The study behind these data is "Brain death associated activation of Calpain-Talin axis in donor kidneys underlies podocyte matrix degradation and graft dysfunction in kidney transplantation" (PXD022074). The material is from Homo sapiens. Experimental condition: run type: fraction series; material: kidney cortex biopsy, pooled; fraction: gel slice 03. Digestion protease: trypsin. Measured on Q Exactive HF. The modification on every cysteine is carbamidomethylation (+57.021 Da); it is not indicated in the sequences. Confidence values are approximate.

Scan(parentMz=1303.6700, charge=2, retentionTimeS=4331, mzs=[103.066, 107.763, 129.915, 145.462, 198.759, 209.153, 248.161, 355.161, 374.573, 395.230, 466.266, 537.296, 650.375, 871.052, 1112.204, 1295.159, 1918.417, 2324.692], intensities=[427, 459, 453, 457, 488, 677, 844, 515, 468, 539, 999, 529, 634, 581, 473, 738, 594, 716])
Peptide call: DKEVQQLQENLDSTVTQLAAFTK (toss-up, 60%)
Observed mass: 2605.325 Da
Fragment annotation: y2 248.16, y3 395.23, y4 466.27, b3-H2O 355.16, parent-NH3++ 1295.16